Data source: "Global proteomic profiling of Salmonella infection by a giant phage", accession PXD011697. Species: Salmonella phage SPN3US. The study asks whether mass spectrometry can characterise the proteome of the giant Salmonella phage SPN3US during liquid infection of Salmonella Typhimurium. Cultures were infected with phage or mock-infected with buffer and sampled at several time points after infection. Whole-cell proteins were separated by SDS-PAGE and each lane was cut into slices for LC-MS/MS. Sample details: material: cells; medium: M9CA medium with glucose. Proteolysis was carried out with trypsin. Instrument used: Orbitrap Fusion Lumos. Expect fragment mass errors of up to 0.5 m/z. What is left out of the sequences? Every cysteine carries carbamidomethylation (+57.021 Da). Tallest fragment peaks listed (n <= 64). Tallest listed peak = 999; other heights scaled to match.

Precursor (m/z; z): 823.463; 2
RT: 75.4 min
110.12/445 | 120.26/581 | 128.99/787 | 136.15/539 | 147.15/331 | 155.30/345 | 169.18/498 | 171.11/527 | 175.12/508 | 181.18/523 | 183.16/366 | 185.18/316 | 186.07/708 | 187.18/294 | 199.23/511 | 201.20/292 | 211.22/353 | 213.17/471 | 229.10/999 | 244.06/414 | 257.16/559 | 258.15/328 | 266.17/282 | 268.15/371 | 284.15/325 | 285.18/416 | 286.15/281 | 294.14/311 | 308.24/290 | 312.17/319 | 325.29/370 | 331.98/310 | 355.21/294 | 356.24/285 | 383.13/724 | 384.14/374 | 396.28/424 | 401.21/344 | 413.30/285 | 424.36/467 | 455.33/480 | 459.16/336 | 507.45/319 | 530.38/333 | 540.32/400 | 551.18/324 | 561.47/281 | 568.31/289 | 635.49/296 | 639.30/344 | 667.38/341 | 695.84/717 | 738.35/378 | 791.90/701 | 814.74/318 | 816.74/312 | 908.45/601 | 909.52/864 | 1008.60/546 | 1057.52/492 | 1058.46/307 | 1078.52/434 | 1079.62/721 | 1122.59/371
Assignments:
  110.12 imm(H)
  128.99 b2
  147.15 y1
  186.07 b3
  257.16 b4
  266.17 y2-H2O
  284.15 y2
  413.30 y3-H2O
  530.38 y4
  568.31 b7
  639.30 b8
  667.38 y5
  738.35 y6 or b9
  814.74 p-H2O 2+
  908.45 y8
  1078.52 y10
Assignment: AGGAPTLAVGIAHVFHK [confident]
Modifications: none | Molecular formula: C76H120N22O19 | Matched intensity: 24% | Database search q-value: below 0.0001